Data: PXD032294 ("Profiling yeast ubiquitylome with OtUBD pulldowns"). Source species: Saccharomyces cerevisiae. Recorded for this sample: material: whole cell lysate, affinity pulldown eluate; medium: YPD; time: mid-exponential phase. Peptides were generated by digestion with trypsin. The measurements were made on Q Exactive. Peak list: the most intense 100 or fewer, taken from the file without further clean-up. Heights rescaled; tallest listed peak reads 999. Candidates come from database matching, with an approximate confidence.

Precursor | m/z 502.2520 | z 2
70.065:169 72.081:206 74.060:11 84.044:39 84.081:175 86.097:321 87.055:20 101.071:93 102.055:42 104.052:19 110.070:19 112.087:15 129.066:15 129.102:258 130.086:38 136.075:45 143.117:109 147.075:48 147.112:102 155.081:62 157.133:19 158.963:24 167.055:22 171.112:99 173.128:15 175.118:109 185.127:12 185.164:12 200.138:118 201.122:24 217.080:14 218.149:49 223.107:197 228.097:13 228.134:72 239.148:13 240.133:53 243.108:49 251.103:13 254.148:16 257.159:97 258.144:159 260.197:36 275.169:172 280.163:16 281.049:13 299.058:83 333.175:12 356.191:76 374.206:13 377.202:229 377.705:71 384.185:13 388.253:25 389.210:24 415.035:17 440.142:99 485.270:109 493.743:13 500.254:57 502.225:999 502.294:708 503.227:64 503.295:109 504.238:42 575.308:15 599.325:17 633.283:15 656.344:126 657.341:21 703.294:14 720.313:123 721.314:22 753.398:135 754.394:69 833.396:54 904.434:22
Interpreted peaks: [(175.118, "y1"), (500.254, "y4"), (599.325, "y5"), (656.344, "y6"), (753.398, "y7"), (377.202, "y7^2"), (251.103, "b2"), (504.238, "b5"), (223.107, "a2"), (254.148, "internal PGV"), (70.065, "imm. P"), (72.081, "imm. V"), (74.060, "imm. T"), (110.070, "imm. H"), (112.087, "imm. R-NH3"), (136.075, "imm. Y"), (377.705, "y7^2 isotope"), (657.341, "y6 isotope")]
Proposed sequence: SYPGVSHTR
Confidence: 99%
Modifications: none | Explained intensity: 23% | Bonds covered: 5 of 8 | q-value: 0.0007 | From protein: Flavin carrier protein 1 (FLC1, Q08967) | Position in protein: 719-727 | Measured neutral mass: 1002.489 Da | Order not shown by the fragments: S1-Y2, S6-T8